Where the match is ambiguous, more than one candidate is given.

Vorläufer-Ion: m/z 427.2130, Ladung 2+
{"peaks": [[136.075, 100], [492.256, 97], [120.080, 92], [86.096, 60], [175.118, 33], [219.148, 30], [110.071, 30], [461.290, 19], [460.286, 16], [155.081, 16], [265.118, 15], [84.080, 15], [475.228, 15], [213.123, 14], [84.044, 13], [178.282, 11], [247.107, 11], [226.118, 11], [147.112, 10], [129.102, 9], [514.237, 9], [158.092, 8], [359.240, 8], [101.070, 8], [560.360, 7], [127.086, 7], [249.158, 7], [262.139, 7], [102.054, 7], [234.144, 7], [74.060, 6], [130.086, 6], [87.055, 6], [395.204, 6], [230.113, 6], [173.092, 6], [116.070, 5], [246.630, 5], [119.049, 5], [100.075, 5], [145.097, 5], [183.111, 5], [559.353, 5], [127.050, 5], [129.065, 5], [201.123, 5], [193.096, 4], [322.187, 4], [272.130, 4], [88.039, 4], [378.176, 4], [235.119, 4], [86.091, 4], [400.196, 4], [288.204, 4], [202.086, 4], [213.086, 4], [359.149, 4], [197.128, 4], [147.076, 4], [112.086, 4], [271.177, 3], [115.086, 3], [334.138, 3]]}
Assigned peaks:
175.118  y(1) +R
395.204  y(3) +GY
492.256  y(4) +P
246.630  y(4)++
158.092  y(1)-NH3
378.176  y(3)-NH3
475.228  y(4)-NH3
219.148  a(2)
127.086  internal PG-CO
155.081  internal PG
213.086  internal DP
88.039  imm D
112.086  imm R-NH3
120.080  imm F
136.075  imm Y
Leading candidate: VFDPGYR
Confidence in the match: 65%
Runners-up: n/a

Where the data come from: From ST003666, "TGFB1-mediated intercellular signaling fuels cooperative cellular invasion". Organism(s): Homo sapiens. Conditioned media from leader and follower cultures; label-free LC-MS/MS proteomics on Orbitrap Fusion Lumos, searched against human UniProtKB/Swiss-Prot. Protein digestion was performed with trypsin. Instrument: Thermo Orbitrap Fusion Lumos Tribrid; fragmentation: HCD.